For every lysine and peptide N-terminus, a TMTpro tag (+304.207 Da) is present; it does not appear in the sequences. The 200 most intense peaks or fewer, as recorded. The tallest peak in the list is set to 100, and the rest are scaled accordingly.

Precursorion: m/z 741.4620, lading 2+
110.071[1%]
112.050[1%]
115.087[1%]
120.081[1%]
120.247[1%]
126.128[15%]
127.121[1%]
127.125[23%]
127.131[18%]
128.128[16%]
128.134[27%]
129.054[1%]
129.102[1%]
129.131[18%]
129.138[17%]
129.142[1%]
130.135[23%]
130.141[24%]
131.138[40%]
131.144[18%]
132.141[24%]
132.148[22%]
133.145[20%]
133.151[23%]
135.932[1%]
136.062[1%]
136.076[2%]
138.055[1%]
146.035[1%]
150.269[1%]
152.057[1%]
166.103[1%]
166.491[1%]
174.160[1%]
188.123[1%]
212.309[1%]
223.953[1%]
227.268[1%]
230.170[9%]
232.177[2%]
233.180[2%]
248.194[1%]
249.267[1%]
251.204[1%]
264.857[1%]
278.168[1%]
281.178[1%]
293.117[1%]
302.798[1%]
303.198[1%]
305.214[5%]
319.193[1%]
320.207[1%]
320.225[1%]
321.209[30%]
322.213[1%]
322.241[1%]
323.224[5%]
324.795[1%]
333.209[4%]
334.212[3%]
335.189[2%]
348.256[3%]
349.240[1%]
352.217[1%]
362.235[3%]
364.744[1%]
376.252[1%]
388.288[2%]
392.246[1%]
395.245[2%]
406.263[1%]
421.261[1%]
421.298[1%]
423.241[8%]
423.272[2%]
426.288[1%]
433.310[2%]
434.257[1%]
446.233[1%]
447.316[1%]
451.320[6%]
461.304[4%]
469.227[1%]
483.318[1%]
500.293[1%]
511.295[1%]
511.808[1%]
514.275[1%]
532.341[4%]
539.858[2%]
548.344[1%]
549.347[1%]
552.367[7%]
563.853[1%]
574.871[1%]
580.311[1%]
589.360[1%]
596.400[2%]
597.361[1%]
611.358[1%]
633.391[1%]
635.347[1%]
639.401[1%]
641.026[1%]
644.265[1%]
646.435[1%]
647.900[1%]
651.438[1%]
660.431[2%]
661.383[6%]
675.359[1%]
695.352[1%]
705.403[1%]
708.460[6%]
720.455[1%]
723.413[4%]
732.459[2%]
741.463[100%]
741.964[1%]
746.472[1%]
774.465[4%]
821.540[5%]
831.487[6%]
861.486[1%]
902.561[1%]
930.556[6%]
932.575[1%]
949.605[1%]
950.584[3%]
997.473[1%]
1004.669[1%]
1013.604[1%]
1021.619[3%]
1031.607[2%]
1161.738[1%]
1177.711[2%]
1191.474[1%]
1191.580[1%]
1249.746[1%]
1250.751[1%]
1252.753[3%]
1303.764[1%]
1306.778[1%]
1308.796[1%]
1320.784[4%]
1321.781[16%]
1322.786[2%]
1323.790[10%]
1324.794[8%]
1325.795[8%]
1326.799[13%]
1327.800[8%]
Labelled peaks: 451.320 = y1 +K | 552.367 = y2 +T | 651.438 = y3 +V | 708.460 = y4 +G | 821.540 = y5 +L | 950.584 = y6 +E | 1021.619 = y7 +A | 362.235 = b1 +G | 461.304 = b2 +V | 532.341 = b3 +A | 661.383 = b4 +E | 774.465 = b5 +L | 831.487 = b6 +G | 930.556 = b7 +V | 1031.607 = b8 +T | 932.575 = y6-H2O | 433.310 = a2 | 633.391 = a4 | 746.472 = a5 | 902.561 = a7 | 732.459 = p-H2O²⁺ | 741.463 = p²⁺ | 305.214 = whole tag | 126.128 = tag reporter | 127.121 = tag reporter | 127.125 = tag reporter | 127.131 = tag reporter | 128.128 = tag reporter | 128.134 = tag reporter | 129.131 = tag reporter | 129.138 = tag reporter | 129.142 = tag reporter | 130.135 = tag reporter | 130.141 = tag reporter | 131.138 = tag reporter | 131.144 = tag reporter | 132.141 = tag reporter | 132.148 = tag reporter | 133.145 = tag reporter | 133.151 = tag reporter | 741.964 = p²⁺ iso1
Ranked matches:
  GVAELGVTK (99%)
Modified residues: only the fixed ones; Chemical formula: C54[13C]14H118N12[15N]4O19; Bonds covered: 8 of 8; Protein: Protein FAM32A (FAM32A, Q9Y421); Location: 16-24; Species: Homo sapiens; Precursor neutral mass: 1480.909 Da

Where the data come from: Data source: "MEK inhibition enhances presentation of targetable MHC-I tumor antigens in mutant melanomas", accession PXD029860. This sample is of Homo sapiens origin. Recorded for this sample: strain: SK-MEL-28; material: melanoma cells. The proteins were cleaved with trypsin. Instrument used: Orbitrap Exploris 480. Fragmentation used: HCD.